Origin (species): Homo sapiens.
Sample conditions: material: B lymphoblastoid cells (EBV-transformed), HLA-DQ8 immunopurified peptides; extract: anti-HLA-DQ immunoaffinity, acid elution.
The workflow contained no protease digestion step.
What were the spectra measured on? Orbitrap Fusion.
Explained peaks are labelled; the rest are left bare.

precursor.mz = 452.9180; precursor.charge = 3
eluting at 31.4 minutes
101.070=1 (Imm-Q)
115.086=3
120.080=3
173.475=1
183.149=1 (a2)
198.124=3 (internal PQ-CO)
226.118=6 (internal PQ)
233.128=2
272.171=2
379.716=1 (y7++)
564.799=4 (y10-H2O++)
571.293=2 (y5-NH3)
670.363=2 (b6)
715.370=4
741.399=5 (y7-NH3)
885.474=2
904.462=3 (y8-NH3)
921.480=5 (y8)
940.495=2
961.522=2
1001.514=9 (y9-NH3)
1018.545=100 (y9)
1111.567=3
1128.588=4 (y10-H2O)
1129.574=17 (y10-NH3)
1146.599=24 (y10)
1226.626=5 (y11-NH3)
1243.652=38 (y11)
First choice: LPQPYAVARREG - very strong, 99%
Mods: none | Formula: C60H97N19O17 | Monoisotopic mass: 1355.7310 Da | Explained intensity: 90% | Bond coverage: 6 of 11 | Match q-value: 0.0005 | Protein's organism: Homo sapiens | Precursor neutral mass: 1355.732 Da | Residues the ladder does not order: V7-G12